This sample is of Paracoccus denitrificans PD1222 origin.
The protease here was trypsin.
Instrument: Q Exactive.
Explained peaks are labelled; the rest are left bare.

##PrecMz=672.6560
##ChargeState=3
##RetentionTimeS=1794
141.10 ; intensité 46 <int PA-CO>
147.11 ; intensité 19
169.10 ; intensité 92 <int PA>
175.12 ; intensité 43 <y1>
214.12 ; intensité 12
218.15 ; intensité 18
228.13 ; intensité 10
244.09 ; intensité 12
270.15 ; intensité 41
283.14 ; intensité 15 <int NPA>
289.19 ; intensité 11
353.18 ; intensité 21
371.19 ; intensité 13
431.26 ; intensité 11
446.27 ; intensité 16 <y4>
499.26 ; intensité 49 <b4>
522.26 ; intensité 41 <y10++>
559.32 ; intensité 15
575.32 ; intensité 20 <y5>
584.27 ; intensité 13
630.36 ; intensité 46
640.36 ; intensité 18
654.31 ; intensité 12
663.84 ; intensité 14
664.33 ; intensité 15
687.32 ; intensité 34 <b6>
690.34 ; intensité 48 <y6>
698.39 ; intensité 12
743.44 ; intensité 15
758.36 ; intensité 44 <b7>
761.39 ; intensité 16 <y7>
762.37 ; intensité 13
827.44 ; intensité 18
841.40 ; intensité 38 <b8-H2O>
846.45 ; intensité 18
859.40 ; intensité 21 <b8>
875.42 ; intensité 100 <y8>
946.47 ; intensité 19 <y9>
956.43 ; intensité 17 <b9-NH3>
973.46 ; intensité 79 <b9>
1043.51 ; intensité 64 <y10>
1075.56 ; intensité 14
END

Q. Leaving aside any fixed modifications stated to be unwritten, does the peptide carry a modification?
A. No.

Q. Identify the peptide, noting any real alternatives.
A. NREVMGATNPANADEGTIR
Conf.: 99%